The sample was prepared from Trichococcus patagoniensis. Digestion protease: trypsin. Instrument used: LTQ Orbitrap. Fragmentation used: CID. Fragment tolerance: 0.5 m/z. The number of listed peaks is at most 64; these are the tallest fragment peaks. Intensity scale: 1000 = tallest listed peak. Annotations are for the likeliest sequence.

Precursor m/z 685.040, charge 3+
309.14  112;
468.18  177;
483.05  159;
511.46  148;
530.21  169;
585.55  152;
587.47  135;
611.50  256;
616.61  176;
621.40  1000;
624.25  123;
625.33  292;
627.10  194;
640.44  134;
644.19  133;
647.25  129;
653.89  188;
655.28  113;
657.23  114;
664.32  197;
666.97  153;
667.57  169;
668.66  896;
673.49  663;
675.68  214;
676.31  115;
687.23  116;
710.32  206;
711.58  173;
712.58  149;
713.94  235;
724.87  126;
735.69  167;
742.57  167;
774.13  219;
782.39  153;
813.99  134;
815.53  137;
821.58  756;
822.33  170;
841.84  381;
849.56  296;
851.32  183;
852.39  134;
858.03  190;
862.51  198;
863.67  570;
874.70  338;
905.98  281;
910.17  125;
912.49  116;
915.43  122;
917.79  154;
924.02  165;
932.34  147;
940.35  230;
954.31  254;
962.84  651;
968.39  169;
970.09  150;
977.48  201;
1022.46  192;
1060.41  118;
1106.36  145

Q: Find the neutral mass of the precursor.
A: It comes to 2052.098 Da, via (m/z − 1.00728) × 3.

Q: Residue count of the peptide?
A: Residues: 19.

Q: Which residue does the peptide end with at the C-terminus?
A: R = arginine.

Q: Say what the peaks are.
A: y5 at 611.50, y7 +PI at 821.58, y9 +SN at 1022.46, y15²⁺ at 813.99, y16²⁺ +A at 849.56, y17²⁺ +I at 905.98, y18²⁺ +N at 962.84, b6 at 673.49, b18²⁺ at 940.35, b7-H2O at 742.57

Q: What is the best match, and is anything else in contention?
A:
- KNIAFVSASLSNPINGQHR	0.99

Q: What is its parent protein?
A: Catabolite control protein A (C8U37_109115, A0A2T5IKK2), residues 181 to 199.

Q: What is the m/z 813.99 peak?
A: The ion y15²⁺ gives the peak at m/z 813.99; it corresponds to the last 15 residues (FVSASLSNPINGQHR), charge 2+.